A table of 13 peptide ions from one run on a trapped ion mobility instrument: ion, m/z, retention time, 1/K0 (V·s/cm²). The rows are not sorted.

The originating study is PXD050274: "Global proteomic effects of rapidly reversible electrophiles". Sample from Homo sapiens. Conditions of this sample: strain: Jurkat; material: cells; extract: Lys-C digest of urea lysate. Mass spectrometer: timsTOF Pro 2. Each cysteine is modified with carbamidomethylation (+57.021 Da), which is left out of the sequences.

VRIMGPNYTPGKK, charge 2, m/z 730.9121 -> 1/K0 0.999, RT 20.7 min
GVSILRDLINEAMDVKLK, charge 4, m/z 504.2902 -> 1/K0 0.822, RT 48.1 min
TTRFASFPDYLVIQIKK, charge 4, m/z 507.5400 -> 1/K0 0.814, RT 38.1 min
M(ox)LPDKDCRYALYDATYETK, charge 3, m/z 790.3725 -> 1/K0 0.927, RT 27.1 min
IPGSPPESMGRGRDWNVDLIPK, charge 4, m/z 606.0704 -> 1/K0 0.922, RT 33.0 min
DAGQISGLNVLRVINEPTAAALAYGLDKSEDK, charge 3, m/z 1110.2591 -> 1/K0 1.186, RT 46.4 min
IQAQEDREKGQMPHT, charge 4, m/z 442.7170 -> 1/K0 0.769, RT 16.2 min
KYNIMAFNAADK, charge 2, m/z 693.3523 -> 1/K0 0.967, RT 28.3 min
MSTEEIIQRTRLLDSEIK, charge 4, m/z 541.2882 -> 1/K0 0.796, RT 35.9 min
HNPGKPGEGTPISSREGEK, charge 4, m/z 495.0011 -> 1/K0 0.812, RT 13.9 min
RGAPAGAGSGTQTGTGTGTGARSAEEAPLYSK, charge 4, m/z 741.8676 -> 1/K0 1.008, RT 20.1 min
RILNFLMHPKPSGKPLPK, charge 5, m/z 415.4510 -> 1/K0 0.771, RT 25.5 min
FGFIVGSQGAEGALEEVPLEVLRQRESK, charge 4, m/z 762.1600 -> 1/K0 0.985, RT 44.6 min